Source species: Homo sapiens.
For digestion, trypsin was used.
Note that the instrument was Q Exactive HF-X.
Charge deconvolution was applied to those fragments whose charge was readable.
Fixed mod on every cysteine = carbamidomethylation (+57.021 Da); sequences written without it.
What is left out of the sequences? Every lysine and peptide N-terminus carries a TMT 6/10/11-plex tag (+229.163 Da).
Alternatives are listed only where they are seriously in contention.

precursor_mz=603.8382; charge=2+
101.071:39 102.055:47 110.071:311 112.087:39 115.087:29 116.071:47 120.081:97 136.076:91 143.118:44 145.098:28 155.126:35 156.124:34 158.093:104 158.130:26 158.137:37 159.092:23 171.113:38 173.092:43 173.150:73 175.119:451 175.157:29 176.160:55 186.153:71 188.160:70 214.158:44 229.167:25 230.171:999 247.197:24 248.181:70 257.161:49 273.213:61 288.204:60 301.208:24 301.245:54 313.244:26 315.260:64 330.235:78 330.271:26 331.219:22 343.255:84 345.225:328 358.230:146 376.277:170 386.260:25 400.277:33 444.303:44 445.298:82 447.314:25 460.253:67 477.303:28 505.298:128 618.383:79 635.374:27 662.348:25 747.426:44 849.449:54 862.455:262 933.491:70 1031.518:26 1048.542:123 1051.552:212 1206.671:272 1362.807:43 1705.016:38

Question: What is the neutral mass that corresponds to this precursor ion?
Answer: M = (m/z − 1.00728) × 2 = 1205.662 Da.

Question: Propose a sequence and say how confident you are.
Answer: QFLEDAVR (prob. 99%)

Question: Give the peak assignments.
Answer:
101.071  Imm-Q
102.055  Imm-E
112.087  Imm-R-17
120.081  Imm-F
158.093  y1-17
175.119  y1
230.171  whole tag
257.161  y2-17
330.235  a1
345.225  y3
358.230  b1
460.253  y4
477.303  a2
505.298  b2
618.383  b3
747.426  b4
849.449  y7
862.455  b5
933.491  b6
1206.671  parent

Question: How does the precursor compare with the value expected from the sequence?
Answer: The m/z should be 603.8376 in theory, so the error is +0.9 ppm.

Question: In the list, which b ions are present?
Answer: b1, b2, b3, b4, b5 and b6.